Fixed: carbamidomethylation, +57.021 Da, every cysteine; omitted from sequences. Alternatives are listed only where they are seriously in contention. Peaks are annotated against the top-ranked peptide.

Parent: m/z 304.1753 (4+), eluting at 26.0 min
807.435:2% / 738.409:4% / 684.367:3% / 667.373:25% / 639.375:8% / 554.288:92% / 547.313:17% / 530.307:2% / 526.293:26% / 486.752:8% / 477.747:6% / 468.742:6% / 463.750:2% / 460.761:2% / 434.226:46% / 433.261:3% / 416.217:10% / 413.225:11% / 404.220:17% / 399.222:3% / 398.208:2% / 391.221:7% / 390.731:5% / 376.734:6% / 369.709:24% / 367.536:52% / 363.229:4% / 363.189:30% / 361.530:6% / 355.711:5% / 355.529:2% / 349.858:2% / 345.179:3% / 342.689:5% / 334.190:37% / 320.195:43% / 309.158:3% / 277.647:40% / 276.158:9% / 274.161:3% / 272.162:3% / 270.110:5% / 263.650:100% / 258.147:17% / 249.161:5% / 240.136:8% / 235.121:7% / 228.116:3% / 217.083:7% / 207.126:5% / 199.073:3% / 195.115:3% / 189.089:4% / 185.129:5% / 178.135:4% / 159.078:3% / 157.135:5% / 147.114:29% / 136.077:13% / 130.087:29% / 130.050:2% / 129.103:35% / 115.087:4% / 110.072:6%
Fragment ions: 147.11 y1; 276.16 y2; 363.19 y3; 434.23 y4; 547.31 y5; 274.16 y5++; 684.37 y6; 342.69 y6++; 391.22 y7++; 367.54 y9+++; 433.26 b3; 530.31 b4; 667.37 b5; 334.19 b5++; 390.73 b6++; 129.10 y1-H2O; 130.09 y1-NH3; 258.15 y2-H2O; 345.18 y3-H2O; 416.22 y4-H2O; 460.76 b8-H2O++; 249.16 a2; 639.38 a5; 157.14 LA-CO internal; 159.08 AS internal; 185.13 LA internal; 189.09 SE-CO internal; 199.07 SE-H2O internal; 207.13 PH-CO internal; 217.08 SE internal; 235.12 PH internal; 272.16 LAS internal; 554.29 YRPH internal; 110.07 imm. H; 136.08 imm. Y
Peptide candidates:
1. LYRPHLASEK	0.99
PTMs: none; Chemical formula: C55H88N16O15; Calculated mass: 1212.6615 Da; Error: +8.7 ppm; Bond coverage: 8 of 9; Protein match: Tyrosine-protein kinase BTK (BTK, Q06187); Organism: Homo sapiens; Neutral mass: 1212.672 Da; Order not shown by the fragments: Y2-R3

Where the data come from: The sample comes from Homo sapiens. Proteins were proteolysed with trypsin. The technique used to fragment the peptides was HCD.